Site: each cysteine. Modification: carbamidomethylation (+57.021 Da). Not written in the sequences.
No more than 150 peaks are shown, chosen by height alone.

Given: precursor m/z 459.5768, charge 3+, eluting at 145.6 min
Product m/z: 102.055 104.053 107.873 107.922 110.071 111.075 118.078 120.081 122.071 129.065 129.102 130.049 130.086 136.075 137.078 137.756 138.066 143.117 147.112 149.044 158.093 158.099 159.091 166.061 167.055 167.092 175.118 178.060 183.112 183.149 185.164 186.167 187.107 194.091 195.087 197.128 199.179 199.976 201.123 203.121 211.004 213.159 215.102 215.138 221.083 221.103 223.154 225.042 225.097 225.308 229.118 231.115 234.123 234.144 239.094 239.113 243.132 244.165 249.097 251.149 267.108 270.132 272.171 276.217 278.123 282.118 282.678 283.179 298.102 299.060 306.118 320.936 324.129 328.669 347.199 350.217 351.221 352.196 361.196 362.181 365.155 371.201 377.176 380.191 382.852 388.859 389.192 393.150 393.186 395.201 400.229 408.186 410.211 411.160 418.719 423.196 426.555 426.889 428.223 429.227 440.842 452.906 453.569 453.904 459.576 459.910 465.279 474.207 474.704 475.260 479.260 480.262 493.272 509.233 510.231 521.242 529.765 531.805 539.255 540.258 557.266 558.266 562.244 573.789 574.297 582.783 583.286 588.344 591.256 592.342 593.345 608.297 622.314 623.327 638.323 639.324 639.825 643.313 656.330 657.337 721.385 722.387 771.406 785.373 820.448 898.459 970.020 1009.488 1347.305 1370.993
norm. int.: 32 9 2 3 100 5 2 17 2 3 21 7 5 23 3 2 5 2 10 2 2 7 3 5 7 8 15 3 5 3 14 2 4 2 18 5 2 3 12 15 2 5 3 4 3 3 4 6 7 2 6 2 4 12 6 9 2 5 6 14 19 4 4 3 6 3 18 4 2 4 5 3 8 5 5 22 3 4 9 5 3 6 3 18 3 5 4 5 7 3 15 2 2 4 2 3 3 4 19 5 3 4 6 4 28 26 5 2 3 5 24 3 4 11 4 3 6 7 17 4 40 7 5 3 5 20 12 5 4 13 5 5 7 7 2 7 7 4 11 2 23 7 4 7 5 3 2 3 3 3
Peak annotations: y1 147.112, y2 234.144, y3 371.201, y4 428.223, y5 557.266, y6 656.330, y6 2+ 328.669, y7 785.373, y8 898.459, y10 2+ 582.783, y10 3+ 388.859, y11 2+ 639.324, y11 3+ 426.555, b2 213.159, b3 350.217, b4 479.260, b5 592.342, b6 721.385, b6 2+ 361.196, b7 820.448, y1-H2O 129.102, y1-NH3 130.086, y4-H2O 410.211, y5-H2O 539.255, y5-H2O 2+ 270.132, y6-H2O 638.323, y9-H2O 1009.488, a2 185.164, prec-H2O 3+ 453.569, prec 3+ 459.576, int. GH-CO 167.092, int. GH 195.087, int. EV-CO 201.123, int. EI-CO 215.138, int. LH-CO 223.154, int. HS 225.097, int. EV 229.118, int. HE-CO 239.113, int. EI 243.132, int. HE-H2O 249.097, int. LH 251.149, int. HE 267.108, int. GHS 282.118, int. EGH-H2O 306.118, int. EGH 324.129, int. LHE-H2O 362.181, int. LHE 380.191, int. EGHS 411.160, int. VEGH 423.196, int. LHEI 493.272, int. HEIE 509.233, immonium E 102.055, immonium H 110.071, immonium H 13C 111.075, a2 13C 186.167, b3 13C 351.221, y10 3+ 13C 389.192, y11 3+ 13C 426.889, y4 13C 429.227, prec-H2O 3+ 13C 453.904, prec 3+ 13C 459.910, b4 13C 480.262, y5-H2O 13C 540.258, y5 13C 558.266, y10 2+ 13C 583.286, b5 13C 593.345, y11 2+ 13C 639.825, y6 13C 657.337, b6 13C 722.387
Sequence: VLHEIEVEGHSK
Confidence: very high
Runners-up: nothing close
Formula: C60H97N17O20; Matched intensity: 66%; From protein: BMA-FRM-4, isoform f (Bma-frm-4, A0A1I9G3C5); Taxon: Brugia malayi; Residues the ladder does not order: none

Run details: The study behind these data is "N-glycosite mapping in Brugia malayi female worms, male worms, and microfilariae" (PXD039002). Species: Brugia malayi. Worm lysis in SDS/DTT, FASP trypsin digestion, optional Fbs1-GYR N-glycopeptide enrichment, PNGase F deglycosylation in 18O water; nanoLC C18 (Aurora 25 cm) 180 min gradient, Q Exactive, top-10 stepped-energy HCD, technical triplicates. The peptides result from digestion with trypsin. Tandem mass spectra were obtained on Q Exactive.